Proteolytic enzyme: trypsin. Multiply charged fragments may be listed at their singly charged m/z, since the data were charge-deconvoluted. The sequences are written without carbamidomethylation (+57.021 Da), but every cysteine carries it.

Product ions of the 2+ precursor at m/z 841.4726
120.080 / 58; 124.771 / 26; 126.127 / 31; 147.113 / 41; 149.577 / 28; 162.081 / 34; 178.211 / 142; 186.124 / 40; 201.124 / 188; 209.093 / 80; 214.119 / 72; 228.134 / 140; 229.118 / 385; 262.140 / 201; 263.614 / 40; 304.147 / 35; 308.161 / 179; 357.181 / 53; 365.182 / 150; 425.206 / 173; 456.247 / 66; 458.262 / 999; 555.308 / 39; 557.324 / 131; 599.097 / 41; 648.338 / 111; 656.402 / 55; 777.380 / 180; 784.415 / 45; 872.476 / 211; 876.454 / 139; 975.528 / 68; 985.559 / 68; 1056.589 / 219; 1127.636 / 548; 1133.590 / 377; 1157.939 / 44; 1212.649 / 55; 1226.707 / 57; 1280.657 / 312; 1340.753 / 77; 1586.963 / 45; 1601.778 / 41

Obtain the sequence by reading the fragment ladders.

With a charge of 2+, the precursor at m/z 841.4726 amounts to 1680.931 Da as a neutral molecule.

The y series goes from the C-terminus, and its starting value is water plus a proton (19.018):
y1 147.113: +128.095 = K
y2 262.140: +115.027 = D
y4 458.262: +196.122 = a mass that would fit P + V
y5 557.324: +99.062 = V
y6 656.402: +99.078 = V
y8 872.476: +216.074 = a mass that would fit D + T, or E + S
y9 985.559: +113.083 = L/I
y10 1056.589: +71.030 = A
y11 1127.636: +71.047 = A
y12 1226.707: +99.071 = V
y13 1340.753: +114.046 = N
Step from the last y ion to MH+: 341.18 = unidentified residues

The b ladder begins at 1.007 (a proton) and is read from the N-terminus:
b2 229.118: +228.111 = a mass that would fit D + L/I, or E + V, or M + P
b4 456.247: +227.129 = a mass that would fit A + R, or L/I + N, or Q + V
b5 555.308: +99.061 = V

Between the cleavages of b 229.118 and y 1340.753, by the precursor mass: 113.07 = L/I

Result: [gap 228.111]LNVAAL[gap 216.074]VV[gap 196.122]DK, incomplete where a mass is shown. Mass does not tell L from I, so L stands for either.

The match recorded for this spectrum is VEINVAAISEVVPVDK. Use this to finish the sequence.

228.111 Da is VE, whose residues add up to 228.111.
216.074 Da is SE, whose residues add up to 216.075.
196.122 Da is PV, whose residues add up to 196.121.
Its calculated mass is 1680.930 Da, and the precursor gives 1680.931.

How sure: confident
Peak labels:
- 147.113: y1
- 186.124: int NV-CO
- 201.124: a2
- 214.119: int NV
- 228.134: int IN
- 229.118: b2
- 262.140: y2
- 456.247: b4
- 458.262: y4
- 555.308: b5
- 557.324: y5
- 656.402: y6
- 872.476: y8
- 985.559: y9
- 1056.589: y10
- 1127.636: y11
- 1226.707: y12
- 1340.753: y13